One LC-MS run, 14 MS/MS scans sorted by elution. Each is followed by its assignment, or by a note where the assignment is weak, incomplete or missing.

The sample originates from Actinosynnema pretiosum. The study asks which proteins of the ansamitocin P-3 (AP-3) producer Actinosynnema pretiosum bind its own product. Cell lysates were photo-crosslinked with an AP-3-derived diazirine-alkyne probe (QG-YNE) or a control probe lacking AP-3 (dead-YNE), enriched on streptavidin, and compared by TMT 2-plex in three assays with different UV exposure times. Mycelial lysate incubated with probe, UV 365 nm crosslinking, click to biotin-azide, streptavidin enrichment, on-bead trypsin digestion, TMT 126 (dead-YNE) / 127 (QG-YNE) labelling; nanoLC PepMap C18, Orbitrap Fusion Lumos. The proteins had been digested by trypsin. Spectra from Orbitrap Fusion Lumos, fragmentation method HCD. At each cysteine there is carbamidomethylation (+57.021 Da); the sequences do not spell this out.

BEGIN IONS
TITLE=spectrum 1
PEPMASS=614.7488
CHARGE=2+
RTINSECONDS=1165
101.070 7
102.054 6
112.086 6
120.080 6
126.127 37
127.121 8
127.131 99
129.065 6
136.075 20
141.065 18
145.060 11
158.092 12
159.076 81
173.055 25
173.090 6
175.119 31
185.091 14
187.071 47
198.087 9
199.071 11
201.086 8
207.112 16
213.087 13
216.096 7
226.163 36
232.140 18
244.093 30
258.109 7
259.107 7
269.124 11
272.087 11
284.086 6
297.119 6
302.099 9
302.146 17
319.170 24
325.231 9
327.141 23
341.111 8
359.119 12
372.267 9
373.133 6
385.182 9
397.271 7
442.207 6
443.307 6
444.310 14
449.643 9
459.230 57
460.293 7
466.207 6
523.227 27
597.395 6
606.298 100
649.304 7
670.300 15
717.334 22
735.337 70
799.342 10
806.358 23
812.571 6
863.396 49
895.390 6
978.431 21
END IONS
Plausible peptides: {"DADGAEFGM(ox)SGR": "confident"}
Share of listed intensity explained: 57%
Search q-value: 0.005
Neutral mass: 1227.483 Da
Termini: one end was not made by the enzyme
Ions assigned:
imm. E: 102.054
imm. R-NH3: 112.086
imm. F: 120.080
y1-NH3+: 158.092
a2+: 159.076
y1+: 175.119
b2+: 187.071
y2+: 232.140
int ADG: 244.093
int GAE: 258.109
b3-H2O+: 284.086
b3+: 302.099
y3-NH3+: 302.146
y3+: 319.170
y6-NH3++: 327.141
b4-H2O+: 341.111
b4+: 359.119
int DGAE: 373.133
y5-CH4SO+: 459.230
y4+: 466.207
y5+: 523.227
y6-CH4SO+: 606.298
y6+: 670.300
y7-CH4SO+: 735.337
y7+: 799.342
y9-CH4SO+: 863.396
y10-CH4SO+: 978.431

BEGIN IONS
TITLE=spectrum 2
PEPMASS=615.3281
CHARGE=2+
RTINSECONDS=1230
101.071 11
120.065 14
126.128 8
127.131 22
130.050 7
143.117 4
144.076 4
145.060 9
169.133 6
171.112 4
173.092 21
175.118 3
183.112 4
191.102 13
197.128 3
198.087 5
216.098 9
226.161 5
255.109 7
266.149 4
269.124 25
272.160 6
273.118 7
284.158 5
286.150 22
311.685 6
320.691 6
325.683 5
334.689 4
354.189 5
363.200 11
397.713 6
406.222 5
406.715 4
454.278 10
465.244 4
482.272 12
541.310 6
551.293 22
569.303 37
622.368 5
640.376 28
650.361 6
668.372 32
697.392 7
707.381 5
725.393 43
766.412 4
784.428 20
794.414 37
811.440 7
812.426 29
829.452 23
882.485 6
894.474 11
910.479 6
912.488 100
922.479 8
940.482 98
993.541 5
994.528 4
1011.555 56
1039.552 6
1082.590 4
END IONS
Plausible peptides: {"ERPVSVGSQVAT": "confident"}
Share of listed intensity explained: 83%
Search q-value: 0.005
Neutral mass: 1228.642 Da
Termini: one end was not made by the enzyme
Ions assigned:
imm. Q: 101.071
y1+: 120.065
int VA-CO: 143.117
int GS: 145.060
int PV-CO: 169.133
int VA: 171.112
y2-H2O+: 173.092
y2+: 191.102
int PV: 197.128
int SQ-H2O: 198.087
int SQ: 216.098
int GSQ-H2O: 255.109
int PVS-H2O: 266.149
b2-NH3+: 269.124
y3-H2O+: 272.160
int GSQ: 273.118
int PVS: 284.158
b2+: 286.150
b6-H2O++: 325.683
b6++: 334.689
b7++: 363.200
b8-H2O++: 397.713
b8++: 406.715
a4+: 454.278
b4-NH3+: 465.244
b4+: 482.272
a5+: 541.310
b5-H2O+: 551.293
b5+: 569.303
a6+: 640.376
b6-H2O+: 650.361
b6+: 668.372
b7-H2O+: 707.381
b7+: 725.393
a8+: 784.428
b8-H2O+: 794.414
b8+: 812.426
a9+: 912.488
b9-H2O+: 922.479
b9+: 940.482
a10+: 1011.555
b10+: 1039.552
y11-H2O+: 1082.590

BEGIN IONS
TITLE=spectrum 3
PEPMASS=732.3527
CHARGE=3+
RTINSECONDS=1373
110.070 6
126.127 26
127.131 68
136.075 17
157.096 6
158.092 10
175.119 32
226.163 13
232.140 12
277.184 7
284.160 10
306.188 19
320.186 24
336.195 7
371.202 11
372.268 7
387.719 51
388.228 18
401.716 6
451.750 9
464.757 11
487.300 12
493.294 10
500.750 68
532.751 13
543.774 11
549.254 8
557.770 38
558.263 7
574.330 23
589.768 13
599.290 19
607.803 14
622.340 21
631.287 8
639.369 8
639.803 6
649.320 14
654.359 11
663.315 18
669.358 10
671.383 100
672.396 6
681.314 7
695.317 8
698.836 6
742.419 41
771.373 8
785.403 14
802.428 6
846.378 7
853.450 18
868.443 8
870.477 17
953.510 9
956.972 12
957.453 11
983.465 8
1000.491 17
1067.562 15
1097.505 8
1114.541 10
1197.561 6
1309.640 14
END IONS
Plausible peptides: {"QKRQEYMDNMQAPSVGGVR as its M+1 isotope": "likely", "QKRQEYMDN(deam)MQAPSVGGVR": "unlikely", "QKRQ(deam)EYMDNMQAPSVGGVR": "unlikely"}
The 1 Da shift has two readings: isotope or deamidation.
Neutral mass: 2194.036 Da (M+1 peak)
Ions assigned, taking the likeliest candidate:
imm. Y: 136.075
y1-NH3+: 158.092
y1+: 175.119
int PSV: 284.160
y7++: 336.195
y4-NH3+: 371.202
y4+: 388.228
y5+: 487.300
y6+: 574.330
y7-NH3+: 654.359
y7+: 671.383
y13++: 681.314
y8+: 742.419
y9-NH3+: 853.450
y9+: 870.477

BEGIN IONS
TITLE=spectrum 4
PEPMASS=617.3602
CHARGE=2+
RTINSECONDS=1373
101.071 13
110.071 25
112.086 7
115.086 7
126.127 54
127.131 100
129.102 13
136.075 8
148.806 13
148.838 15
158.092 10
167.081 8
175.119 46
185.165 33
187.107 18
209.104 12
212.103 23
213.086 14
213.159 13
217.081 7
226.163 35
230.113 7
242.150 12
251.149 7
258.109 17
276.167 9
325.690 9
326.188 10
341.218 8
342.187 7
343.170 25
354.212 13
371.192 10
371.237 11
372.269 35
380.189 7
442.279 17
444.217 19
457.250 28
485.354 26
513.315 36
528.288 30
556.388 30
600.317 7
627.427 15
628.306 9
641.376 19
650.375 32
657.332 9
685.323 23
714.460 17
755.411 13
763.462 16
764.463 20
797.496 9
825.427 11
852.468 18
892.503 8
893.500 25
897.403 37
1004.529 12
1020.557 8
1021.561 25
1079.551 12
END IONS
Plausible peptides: {"VLQELHAAPVR as its M+1 isotope": "confident"}
Share of listed intensity explained: 34%
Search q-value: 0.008
Neutral mass: 1232.706 Da (M+1 peak)
Ions assigned:
imm. Q: 101.071
imm. H: 110.071
imm. R-NH3: 112.086
y1-NH3+: 158.092
y1+: 175.119
a2+: 185.165
b2+: 213.159
y6++: 325.690
y6++ 13C: 326.188
b3+: 341.218
y3-NH3+: 354.212
int LQE: 371.192
y3+: 371.237
int ELH: 380.189
y4+: 442.279
y5+: 513.315
y6+: 650.375
y7+: 763.462
y7+ 13C: 764.463
y8+: 892.503
y8+ 13C: 893.500
y9+: 1020.557
y9+ 13C: 1021.561

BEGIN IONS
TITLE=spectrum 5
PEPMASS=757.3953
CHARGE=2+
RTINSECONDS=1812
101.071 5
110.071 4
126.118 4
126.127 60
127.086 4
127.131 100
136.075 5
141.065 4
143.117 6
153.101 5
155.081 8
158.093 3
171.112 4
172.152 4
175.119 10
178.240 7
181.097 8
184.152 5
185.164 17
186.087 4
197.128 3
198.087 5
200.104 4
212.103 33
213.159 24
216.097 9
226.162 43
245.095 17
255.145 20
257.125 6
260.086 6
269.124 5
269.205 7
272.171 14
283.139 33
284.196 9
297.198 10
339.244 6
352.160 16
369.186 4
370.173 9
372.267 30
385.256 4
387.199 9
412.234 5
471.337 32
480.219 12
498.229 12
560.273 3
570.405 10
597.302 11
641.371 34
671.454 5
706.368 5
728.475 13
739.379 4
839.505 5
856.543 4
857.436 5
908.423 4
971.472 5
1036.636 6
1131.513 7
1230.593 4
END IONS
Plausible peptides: {"VLAVCNTN(deam)GAQIPR": "confident"}
Share of listed intensity explained: 21%
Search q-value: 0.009
Neutral mass: 1512.776 Da
Ions assigned:
imm. Q: 101.071
y1-NH3+: 158.093
y1+: 175.119
a2+: 185.164
b2+: 213.159
y2-NH3+: 255.145
int GAQ: 257.125
y2+: 272.171
b3+: 284.196
y3+: 385.256
y6+: 641.371
y7-NH3+: 739.379
y8+: 857.436
y10+: 1131.513
y11+: 1230.593

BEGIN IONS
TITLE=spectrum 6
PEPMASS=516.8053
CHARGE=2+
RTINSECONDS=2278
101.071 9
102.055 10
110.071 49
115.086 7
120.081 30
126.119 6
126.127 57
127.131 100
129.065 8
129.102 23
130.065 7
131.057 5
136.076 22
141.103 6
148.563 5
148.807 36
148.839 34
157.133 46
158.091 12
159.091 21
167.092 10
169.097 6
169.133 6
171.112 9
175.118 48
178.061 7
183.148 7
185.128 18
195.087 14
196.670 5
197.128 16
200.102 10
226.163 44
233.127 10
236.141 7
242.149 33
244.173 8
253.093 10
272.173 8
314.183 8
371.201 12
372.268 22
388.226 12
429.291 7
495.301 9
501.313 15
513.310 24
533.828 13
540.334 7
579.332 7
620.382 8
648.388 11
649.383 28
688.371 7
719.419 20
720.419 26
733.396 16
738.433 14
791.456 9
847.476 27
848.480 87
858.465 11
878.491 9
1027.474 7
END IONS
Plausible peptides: {"ALGAAFLGGVR as its M+1 isotope": "confident"}
Share of listed intensity explained: 34%
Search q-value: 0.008
Neutral mass: 1031.596 Da (M+1 peak)
Ions assigned:
imm. F: 120.081
a2+: 157.133
y1-NH3+: 158.091
y1+: 175.118
b2+: 185.128
int GAA: 200.102
b3+: 242.149
y3-NH3+: 314.183
y4-NH3+: 371.201
y4+: 388.226
y5+: 501.313
y7+: 719.419
y7+ 13C: 720.419
y9+: 847.476
y9+ 13C: 848.480

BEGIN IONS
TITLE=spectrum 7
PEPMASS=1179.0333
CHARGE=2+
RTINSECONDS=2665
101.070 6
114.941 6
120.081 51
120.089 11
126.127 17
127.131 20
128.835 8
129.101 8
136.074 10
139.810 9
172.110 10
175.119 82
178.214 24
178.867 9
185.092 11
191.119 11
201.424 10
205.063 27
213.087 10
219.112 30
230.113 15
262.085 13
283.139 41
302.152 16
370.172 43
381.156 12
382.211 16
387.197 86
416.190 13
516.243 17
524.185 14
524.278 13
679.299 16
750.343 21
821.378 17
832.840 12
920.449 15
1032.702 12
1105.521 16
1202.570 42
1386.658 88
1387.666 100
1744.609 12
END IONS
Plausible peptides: {"FAM(ox)GGFDLDPSPGQVAAYEPDR as its M+1 isotope": "confident"}
Share of listed intensity explained: 76%
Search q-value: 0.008
Neutral mass: 2356.052 Da (M+1 peak)
Ions assigned:
imm. Q: 101.070
imm. F: 120.081
imm. Y: 136.074
y1+: 175.119
int PS: 185.092
a2+: 191.119
int M(ox)G: 205.063
int DP: 213.087
b2+: 219.112
int M(ox)GG: 262.085
int PGQ: 283.139
y3-NH3+: 370.172
y3+: 387.197
b5-CH4SO+: 416.190
y4+: 516.243
int PGQVAA: 524.278
y5+: 679.299
y6+: 750.343
y7+: 821.378
y8+: 920.449
y10+: 1105.521
y11+: 1202.570
y13+: 1386.658
y13+ 13C: 1387.666

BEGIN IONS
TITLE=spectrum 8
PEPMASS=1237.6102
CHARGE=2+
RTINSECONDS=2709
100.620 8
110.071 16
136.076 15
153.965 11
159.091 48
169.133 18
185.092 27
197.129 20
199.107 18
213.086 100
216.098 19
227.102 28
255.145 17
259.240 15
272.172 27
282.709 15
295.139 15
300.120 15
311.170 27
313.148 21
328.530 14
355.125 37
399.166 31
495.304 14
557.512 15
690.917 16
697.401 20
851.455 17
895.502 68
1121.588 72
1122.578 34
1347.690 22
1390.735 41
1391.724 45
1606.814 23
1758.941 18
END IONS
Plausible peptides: {"WSPDWPVNTPTAPEPTPSQIPR as its M+1 isotope": "possible", "WSPDWPVN(deam)TPTAPEPTPSQIPR": "unlikely"}
The 1 Da shift has two readings: isotope or deamidation.
Neutral mass: 2473.206 Da (M+1 peak)
Ions assigned, taking the likeliest candidate:
imm. W: 159.091
y2-NH3+: 255.145
y2+: 272.172
int NTP-H2O: 295.139
int SPD: 300.120
int PVN: 311.170
int NTP: 313.148
int PDW: 399.166
y4-H2O+: 495.304
y6+: 697.401
y8+: 895.502
y10+: 1121.588
y13+: 1390.735

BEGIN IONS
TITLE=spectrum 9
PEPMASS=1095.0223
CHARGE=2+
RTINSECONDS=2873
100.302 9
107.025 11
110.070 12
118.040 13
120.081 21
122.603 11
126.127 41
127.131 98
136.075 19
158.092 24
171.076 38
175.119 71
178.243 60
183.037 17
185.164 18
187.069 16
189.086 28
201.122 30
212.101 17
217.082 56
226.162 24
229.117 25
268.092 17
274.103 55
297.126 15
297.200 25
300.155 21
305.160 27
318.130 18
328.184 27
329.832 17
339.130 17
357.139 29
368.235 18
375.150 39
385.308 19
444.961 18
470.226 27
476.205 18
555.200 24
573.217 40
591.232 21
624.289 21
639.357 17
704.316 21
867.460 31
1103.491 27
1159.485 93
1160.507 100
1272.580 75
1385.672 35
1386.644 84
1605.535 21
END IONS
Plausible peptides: {"TDTSADLVILGGGSGGYACAFR as its M+1 isotope": "probable"}
Share of listed intensity explained: 44%
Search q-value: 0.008
Neutral mass: 2188.030 Da (M+1 peak)
Ions assigned:
imm. F: 120.081
imm. Y: 136.075
y1-NH3+: 158.092
y1+: 175.119
a2+: 189.086
b2+: 217.082
int SAD: 274.103
int ADL: 300.155
y2-NH3+: 305.160
b3+: 318.130
int DLV: 328.184
int DTSA: 375.150
b5+: 476.205
b6-H2O+: 573.217
b6+: 591.232
y5+: 624.289
b7+: 704.316
y12+: 1159.485
y13+: 1272.580
y14+: 1385.672

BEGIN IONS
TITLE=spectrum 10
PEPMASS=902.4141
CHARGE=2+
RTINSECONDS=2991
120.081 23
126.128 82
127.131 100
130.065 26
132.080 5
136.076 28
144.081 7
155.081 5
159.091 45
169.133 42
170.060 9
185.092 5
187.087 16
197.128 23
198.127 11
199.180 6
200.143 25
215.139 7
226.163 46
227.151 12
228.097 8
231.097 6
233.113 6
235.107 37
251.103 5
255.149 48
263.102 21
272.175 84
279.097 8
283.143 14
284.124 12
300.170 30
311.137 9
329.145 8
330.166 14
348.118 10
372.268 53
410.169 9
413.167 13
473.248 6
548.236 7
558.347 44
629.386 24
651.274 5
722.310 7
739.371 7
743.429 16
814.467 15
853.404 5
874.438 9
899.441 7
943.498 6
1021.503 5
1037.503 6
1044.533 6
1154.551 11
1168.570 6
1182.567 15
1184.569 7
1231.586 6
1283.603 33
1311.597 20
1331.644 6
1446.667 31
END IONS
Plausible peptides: {"DFFYGLRPGEEYPVD": "probable"}
Share of listed intensity explained: 18%
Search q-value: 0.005
Neutral mass: 1802.814 Da
Termini: one end was not made by the enzyme
Ions assigned:
imm. F: 120.081
imm. Y: 136.076
y2+: 233.113
a2+: 235.107
b2+: 263.102
y3+: 330.166
b3+: 410.169
b7+: 899.441
b10+: 1182.567
y11+: 1231.586
a11+: 1283.603
b11+: 1311.597

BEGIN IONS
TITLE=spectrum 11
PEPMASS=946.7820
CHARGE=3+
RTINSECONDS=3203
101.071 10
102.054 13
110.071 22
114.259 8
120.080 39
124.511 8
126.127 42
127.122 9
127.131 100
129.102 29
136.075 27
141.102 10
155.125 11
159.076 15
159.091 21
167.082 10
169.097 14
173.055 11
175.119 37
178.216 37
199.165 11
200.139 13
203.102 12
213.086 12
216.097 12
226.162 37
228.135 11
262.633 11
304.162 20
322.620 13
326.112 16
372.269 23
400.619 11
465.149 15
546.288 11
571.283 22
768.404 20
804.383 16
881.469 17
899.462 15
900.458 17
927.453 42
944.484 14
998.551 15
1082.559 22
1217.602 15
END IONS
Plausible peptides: {"REGVELNEVFETGEELTTEEIEER as its M+1 isotope": "probable"}
Share of listed intensity explained: 24%
Neutral mass: 2837.324 Da (M+1 peak)
Ions assigned:
imm. E: 102.054
imm. F: 120.080
y1+: 175.119
y2+: 304.162
y4+: 546.288
b5+: 571.283
a8+: 899.462
a8+ 13C: 900.458
b8+: 927.453

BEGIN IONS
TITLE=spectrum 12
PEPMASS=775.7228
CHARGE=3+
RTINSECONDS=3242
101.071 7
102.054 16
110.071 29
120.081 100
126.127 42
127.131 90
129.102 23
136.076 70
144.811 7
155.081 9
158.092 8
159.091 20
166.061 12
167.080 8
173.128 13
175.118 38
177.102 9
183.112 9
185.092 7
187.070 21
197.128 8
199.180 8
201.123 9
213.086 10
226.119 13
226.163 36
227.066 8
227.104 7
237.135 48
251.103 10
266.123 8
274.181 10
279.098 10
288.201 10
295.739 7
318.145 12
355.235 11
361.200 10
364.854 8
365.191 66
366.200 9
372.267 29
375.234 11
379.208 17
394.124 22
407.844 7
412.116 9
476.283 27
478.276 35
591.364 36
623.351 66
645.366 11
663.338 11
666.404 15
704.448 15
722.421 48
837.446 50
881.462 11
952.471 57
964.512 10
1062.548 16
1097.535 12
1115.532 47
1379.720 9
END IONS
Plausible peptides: {"VHQLLLGEDGFYDDVFTSLR as its M+1 isotope": "confident"}
Share of listed intensity explained: 66%
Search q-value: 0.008
Neutral mass: 2324.147 Da (M+1 peak)
Ions assigned:
imm. Q: 101.071
imm. E: 102.054
imm. H: 110.071
imm. F: 120.081
imm. Y: 136.076
y1-NH3+: 158.092
int SL-CO: 173.128
y1+: 175.118
int SL-H2O: 183.112
int GE: 187.070
int SL: 201.123
b2+: 237.135
int YD-CO: 251.103
int HQ: 266.123
int YD: 279.098
y2+: 288.201
int QLL: 355.235
b3+: 365.191
y3+: 375.234
int HQL: 379.208
int YDD: 394.124
y4+: 476.283
b4+: 478.276
b5+: 591.364
y5+: 623.351
b6+: 704.448
y6+: 722.421
y7+: 837.446
y8+: 952.471
b10+: 1062.548
y9-H2O+: 1097.535
y9+: 1115.532

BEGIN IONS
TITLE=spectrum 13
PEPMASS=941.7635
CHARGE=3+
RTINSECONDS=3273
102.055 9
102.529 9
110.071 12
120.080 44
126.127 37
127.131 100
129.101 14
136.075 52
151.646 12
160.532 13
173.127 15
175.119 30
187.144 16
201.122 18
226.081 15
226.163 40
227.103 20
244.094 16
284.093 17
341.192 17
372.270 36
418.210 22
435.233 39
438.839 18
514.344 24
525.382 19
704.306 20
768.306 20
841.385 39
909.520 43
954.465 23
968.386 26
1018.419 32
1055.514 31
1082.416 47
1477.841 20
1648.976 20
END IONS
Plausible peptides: {"RM(ox)YGEDAENVFYYLTIYNEPYR as its M+1 isotope": "probable"}
Share of listed intensity explained: 42%
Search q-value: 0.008
Neutral mass: 2822.269 Da (M+1 peak)
Ions assigned:
imm. E: 102.055
imm. F: 120.080
imm. Y: 136.075
y1+: 175.119
y3-NH3+: 418.210
y3+: 435.233
b6+: 768.306
y6+: 841.385
y7+: 954.465
b8+: 968.386
b9-CH4SO+: 1018.419
y8+: 1055.514
b9+: 1082.416

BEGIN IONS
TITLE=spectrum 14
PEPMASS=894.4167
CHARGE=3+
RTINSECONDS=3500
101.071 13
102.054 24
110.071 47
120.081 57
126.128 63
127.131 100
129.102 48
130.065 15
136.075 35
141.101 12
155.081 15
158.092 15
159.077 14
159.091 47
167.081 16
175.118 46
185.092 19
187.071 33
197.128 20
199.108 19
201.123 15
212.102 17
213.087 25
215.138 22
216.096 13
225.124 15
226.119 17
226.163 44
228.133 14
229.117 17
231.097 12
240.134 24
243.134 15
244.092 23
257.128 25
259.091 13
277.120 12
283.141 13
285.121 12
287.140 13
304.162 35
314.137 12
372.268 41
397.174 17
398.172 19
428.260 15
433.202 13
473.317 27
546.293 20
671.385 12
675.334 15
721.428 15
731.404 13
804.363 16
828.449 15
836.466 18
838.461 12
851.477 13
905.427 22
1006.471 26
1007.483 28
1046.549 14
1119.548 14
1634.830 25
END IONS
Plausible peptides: {"EGVELNEVFETGEELTTEEIEER": "probable"}
Share of listed intensity explained: 26%
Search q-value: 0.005
Neutral mass: 2680.228 Da
Ions assigned:
a1+: 102.054
imm. F: 120.081
y1-NH3+: 158.092
a2+: 159.077
y1+: 175.118
b2+: 187.071
y2-NH3+: 287.140
y2+: 304.162
b4-H2O+: 397.174
y3+: 433.202
y4+: 546.293
y5+: 675.334
y6+: 804.363
y7+: 905.427
y8+: 1006.471
y9+: 1119.548